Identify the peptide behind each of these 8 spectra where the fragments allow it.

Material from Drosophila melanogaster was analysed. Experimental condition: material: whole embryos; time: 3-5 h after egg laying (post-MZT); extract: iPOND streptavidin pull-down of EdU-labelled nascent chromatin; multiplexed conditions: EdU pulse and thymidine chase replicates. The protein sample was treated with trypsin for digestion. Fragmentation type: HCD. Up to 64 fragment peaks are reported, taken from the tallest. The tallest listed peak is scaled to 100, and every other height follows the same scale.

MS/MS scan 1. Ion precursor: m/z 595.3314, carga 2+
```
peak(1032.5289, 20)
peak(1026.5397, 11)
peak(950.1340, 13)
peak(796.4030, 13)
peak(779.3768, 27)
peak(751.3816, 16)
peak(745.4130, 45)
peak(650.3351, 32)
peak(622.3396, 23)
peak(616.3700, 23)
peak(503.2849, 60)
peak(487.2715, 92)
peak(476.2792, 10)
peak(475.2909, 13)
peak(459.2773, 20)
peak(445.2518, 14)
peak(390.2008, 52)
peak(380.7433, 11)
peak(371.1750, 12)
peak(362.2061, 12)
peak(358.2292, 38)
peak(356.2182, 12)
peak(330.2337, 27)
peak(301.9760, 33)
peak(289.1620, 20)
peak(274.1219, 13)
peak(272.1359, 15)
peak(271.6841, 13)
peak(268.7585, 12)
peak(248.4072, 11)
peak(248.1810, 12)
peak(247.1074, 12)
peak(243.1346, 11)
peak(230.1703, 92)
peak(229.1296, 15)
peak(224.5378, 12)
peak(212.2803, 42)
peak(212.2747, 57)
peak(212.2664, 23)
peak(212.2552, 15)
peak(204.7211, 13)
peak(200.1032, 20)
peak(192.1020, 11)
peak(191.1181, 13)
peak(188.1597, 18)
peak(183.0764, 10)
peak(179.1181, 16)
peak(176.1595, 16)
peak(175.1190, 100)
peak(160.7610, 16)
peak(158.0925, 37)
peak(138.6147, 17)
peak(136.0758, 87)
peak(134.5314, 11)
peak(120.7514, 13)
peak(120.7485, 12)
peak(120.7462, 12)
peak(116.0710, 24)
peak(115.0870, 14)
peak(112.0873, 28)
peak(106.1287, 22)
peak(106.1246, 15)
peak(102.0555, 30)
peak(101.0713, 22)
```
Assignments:
y1	175.1190
y4	445.2518
b1	390.2008
b2	503.2849
b3	616.3700
b4	745.4130
y1-17	158.0925
y2-17	229.1296
a1	362.2061
a2	475.2909
LLE internal	356.2182
imm. Q	101.0713
imm. E	102.0555
imm. R-17	112.0873
cleaved tag	230.1703
Sequences that fit: {"[TMT6plex]-C[Carbamidomethyl]LLEAQAR": 0.55}
Measured neutral mass: 1188.648 Da

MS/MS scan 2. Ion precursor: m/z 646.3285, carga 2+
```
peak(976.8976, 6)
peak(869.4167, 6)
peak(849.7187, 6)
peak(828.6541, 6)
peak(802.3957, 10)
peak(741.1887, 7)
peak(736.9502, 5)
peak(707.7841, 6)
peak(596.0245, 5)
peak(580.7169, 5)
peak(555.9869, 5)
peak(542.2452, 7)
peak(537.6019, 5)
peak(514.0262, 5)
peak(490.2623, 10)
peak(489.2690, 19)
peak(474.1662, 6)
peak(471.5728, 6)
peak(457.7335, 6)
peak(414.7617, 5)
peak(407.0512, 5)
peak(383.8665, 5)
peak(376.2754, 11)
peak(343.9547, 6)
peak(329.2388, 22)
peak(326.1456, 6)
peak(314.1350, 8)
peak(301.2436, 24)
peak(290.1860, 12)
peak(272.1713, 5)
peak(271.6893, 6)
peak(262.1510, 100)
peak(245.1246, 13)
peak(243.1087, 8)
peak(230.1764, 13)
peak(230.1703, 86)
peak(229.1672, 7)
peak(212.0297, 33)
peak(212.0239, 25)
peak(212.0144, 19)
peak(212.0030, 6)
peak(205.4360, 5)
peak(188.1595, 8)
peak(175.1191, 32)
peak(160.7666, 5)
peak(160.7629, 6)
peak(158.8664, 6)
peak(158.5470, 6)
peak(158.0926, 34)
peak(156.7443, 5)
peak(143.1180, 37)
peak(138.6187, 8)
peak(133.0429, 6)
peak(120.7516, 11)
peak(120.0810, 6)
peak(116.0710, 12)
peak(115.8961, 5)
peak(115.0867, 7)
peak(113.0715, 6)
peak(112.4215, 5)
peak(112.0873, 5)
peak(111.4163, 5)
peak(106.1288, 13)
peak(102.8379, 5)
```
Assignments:
y1	175.1191
y2	262.1510
y4	490.2623
b1	329.2388
b2	489.2690
b5	802.3957
y1-17	158.0926
y2-17	245.1246
a1	301.2436
PTD internal	314.1350
C[Carbamidomethyl]PTD internal	474.1662
PTDLD internal	542.2452
imm. R-17	112.0873
imm. C(cam)	133.0429
cleaved tag	230.1703
Sequences that fit: {"[TMT6plex]-VC[Carbamidomethyl]PTDLDSR": 0.75}
Measured neutral mass: 1290.642 Da

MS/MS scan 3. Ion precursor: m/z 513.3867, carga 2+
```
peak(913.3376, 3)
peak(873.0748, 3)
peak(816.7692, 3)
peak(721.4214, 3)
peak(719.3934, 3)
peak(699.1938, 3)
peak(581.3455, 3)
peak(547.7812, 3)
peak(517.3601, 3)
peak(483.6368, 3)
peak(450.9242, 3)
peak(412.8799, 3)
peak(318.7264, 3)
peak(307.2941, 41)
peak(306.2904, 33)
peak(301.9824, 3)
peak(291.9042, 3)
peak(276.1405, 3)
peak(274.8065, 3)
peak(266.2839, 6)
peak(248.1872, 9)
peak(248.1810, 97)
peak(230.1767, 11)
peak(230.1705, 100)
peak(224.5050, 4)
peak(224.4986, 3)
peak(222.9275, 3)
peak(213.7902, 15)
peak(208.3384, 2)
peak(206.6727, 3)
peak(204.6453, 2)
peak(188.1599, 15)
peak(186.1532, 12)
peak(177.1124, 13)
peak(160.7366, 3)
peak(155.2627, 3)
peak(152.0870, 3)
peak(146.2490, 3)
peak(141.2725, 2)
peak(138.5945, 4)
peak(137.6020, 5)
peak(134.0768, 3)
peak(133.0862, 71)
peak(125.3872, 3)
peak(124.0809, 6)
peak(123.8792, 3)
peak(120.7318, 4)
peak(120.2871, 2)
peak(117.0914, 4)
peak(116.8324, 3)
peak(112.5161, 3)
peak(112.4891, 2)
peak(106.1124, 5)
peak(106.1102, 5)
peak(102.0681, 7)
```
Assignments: no ion series assigned
Sequences that fit: not identified
Measured neutral mass: 1024.759 Da

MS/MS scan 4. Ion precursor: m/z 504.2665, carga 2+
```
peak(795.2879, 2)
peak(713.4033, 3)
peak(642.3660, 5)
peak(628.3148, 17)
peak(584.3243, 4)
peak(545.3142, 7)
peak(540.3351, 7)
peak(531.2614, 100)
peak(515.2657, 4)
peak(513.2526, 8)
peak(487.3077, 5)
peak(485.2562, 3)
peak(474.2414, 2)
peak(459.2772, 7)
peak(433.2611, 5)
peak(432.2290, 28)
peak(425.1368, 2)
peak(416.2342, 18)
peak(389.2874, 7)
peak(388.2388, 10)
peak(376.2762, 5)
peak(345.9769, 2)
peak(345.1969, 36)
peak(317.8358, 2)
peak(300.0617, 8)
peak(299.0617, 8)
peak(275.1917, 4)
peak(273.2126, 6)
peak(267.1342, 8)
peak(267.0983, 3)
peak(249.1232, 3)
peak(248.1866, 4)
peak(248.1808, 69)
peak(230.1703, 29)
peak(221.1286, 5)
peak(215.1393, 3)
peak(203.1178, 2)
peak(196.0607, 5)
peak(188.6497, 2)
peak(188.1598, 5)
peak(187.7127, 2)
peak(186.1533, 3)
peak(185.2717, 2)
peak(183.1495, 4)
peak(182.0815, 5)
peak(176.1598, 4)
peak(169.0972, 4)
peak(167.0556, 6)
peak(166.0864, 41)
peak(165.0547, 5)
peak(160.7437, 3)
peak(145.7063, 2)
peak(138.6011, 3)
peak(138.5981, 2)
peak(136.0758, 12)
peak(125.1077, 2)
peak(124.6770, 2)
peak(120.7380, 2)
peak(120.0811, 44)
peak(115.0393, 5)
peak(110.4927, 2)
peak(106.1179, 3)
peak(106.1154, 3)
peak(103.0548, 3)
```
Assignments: no ion series assigned
Sequences that fit: none found
Measured neutral mass: 1006.518 Da

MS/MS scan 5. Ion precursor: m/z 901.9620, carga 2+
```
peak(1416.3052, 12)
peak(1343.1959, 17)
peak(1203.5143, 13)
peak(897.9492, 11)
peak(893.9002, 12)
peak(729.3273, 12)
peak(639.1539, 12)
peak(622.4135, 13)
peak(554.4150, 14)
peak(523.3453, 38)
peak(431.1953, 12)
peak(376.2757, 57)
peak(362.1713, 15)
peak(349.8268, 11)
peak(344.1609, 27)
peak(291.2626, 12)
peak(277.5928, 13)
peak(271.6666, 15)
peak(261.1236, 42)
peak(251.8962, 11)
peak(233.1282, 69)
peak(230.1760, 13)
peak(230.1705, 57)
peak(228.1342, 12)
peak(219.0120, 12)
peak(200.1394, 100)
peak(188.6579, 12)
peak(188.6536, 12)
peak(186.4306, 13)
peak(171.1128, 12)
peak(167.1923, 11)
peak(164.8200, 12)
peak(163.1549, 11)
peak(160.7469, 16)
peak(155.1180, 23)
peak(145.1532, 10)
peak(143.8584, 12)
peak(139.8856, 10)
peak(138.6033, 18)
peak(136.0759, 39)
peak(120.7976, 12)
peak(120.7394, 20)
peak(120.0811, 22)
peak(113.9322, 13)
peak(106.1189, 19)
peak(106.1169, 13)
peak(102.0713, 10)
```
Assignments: no ion series assigned
Sequences that fit: not identified
Measured neutral mass: 1801.909 Da

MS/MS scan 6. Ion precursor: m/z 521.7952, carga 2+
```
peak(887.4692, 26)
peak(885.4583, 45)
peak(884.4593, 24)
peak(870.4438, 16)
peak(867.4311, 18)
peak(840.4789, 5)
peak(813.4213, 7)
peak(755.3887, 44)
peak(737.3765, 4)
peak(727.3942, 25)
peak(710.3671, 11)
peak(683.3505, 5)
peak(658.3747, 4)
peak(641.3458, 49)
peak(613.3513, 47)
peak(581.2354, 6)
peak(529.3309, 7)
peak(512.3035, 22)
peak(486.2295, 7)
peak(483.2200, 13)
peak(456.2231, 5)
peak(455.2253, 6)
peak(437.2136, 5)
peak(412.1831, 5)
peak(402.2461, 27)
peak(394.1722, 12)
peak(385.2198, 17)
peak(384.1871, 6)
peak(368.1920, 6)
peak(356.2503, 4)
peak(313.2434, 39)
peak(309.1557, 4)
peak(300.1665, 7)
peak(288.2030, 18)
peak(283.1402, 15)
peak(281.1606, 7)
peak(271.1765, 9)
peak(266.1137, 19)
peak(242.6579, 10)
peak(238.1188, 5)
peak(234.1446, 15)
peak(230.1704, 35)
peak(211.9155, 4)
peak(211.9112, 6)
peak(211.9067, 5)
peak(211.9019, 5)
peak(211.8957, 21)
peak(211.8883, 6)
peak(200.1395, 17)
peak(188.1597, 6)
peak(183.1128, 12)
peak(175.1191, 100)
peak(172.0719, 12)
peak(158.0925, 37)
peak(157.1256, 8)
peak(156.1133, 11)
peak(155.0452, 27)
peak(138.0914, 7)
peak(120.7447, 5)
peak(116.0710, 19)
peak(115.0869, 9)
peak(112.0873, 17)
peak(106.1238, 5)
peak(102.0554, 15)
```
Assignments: no ion series assigned
Sequences that fit: unidentified
Measured neutral mass: 1041.576 Da

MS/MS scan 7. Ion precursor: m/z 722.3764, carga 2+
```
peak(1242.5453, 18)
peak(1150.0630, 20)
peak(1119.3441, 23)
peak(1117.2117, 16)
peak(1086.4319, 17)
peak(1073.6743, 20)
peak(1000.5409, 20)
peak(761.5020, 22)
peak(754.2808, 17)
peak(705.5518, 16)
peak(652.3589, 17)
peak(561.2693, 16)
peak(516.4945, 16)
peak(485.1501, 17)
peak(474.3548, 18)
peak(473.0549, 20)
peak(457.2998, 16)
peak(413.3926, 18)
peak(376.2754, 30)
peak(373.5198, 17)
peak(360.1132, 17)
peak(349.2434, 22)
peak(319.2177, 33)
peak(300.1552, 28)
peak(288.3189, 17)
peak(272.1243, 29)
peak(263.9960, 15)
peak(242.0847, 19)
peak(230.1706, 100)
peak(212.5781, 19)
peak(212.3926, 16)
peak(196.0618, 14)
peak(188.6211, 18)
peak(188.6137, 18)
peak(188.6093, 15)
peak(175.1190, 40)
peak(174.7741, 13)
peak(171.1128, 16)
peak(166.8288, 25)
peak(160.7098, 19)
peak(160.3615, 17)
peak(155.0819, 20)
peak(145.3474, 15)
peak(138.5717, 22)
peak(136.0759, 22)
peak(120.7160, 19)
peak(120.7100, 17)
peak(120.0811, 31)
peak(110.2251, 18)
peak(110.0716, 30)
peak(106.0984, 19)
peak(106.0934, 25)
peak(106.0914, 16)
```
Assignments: no ion series assigned
Sequences that fit: unidentified
Measured neutral mass: 1442.738 Da

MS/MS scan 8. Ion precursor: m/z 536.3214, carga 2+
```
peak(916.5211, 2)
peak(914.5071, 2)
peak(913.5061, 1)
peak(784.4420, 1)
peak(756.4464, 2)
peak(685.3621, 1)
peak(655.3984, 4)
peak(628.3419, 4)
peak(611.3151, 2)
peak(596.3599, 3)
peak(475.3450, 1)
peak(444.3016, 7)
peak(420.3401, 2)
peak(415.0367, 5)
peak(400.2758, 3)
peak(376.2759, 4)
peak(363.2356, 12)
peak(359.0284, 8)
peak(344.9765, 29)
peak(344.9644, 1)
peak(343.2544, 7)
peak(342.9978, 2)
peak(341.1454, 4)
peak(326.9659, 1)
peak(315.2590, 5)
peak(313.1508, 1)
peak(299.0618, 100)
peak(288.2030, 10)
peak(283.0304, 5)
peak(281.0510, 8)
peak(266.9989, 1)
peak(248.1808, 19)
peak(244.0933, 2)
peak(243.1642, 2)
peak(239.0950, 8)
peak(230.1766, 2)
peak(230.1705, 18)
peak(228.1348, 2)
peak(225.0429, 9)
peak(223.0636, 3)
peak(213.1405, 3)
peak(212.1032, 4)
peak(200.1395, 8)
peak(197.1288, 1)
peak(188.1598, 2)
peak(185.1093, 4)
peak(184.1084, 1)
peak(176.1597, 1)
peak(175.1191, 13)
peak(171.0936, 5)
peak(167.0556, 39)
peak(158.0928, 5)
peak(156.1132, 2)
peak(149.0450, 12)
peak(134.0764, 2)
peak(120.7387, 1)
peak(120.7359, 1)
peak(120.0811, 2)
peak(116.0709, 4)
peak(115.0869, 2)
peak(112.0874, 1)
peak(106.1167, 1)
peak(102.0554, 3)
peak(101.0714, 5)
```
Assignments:
y1	175.1191
y2	288.2030
y5	628.3419
b1	343.2544
b2	444.3016
b4	655.3984
b5	784.4420
y1-17	158.0928
y5-17	611.3151
a1	315.2590
a5	756.4464
imm. E	102.0554
imm. R-17	112.0874
cleaved tag	230.1705
Sequences that fit: {"[TMT6plex]-LTPNELR": 0.60}
Measured neutral mass: 1070.628 Da